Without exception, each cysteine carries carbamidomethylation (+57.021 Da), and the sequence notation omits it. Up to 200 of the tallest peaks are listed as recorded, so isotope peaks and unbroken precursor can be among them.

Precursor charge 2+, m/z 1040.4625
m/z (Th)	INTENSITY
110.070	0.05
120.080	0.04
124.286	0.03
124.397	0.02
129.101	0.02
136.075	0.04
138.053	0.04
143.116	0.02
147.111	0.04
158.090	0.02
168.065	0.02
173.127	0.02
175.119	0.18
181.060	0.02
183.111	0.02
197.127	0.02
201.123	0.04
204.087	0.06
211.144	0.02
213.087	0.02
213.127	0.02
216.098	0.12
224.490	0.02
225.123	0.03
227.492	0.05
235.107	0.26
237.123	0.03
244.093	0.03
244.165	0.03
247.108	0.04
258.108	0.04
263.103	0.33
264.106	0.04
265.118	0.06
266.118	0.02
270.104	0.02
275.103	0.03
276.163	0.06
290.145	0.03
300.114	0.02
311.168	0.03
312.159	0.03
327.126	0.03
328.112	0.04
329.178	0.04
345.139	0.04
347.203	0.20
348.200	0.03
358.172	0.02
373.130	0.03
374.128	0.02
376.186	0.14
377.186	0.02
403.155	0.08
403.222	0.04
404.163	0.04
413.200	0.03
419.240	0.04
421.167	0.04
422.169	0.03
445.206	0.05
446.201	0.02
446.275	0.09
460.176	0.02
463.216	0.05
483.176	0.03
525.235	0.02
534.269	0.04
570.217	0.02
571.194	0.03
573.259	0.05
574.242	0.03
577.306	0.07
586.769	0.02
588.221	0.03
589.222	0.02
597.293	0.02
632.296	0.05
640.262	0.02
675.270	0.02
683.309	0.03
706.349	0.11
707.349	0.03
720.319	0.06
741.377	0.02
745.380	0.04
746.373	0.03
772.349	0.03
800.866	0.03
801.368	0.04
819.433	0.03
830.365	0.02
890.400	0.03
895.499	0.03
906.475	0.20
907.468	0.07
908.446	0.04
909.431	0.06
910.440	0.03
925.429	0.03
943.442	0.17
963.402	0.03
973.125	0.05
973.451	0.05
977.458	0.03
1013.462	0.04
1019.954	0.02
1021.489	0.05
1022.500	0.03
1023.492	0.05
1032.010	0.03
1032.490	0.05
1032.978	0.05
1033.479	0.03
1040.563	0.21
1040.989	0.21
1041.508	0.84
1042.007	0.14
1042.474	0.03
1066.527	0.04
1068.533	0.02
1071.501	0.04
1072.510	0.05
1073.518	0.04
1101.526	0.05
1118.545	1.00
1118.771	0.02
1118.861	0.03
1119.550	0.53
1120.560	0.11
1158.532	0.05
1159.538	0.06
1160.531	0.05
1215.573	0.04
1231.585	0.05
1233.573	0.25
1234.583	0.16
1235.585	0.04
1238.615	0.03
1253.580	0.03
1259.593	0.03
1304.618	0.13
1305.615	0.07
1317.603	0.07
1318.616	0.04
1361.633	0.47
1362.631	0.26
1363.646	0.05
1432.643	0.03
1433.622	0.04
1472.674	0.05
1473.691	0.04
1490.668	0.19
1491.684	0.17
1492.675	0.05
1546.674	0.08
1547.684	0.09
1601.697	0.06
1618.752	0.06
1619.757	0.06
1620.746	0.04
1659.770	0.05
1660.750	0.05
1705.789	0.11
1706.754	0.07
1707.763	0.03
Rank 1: EYQLNDSASYYLN(deam)DLDR
Match probability: 0.45
Also possible: another sequence or form, 0.55
Observed mass: 2078.910 Da
Fragment matches:
- y1, 175.119
- y2, 290.145
- y3, 403.222
- y6, 746.373
- y7, 909.431
- y8, 1072.510
- y9, 1159.538
- y11, 1317.603
- y12, 1432.643
- y13, 1546.674
- y14, 1659.770
- b3, 421.167
- b4, 534.269
- y1-NH3, 158.090
- b2-H2O, 275.103
- b3-H2O, 403.155
- a2, 265.118
- imm. Y, 136.075
- a2 13C, 266.118
- b3-H2O 13C, 404.163
- b3 13C, 422.169
- y7 13C, 910.440
- y8 13C, 1073.518
- y11 13C, 1318.616
- y13 13C, 1547.684

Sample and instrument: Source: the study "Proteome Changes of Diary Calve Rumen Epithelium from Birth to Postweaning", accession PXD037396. The sample originates from Bos taurus. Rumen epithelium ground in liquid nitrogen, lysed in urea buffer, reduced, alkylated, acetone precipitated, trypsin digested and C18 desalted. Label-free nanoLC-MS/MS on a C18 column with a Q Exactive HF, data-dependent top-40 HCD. Experimental condition: strain: Holstein; material: rumen epithelium. enzyme=trypsin. Measured on Q Exactive HF (HCD).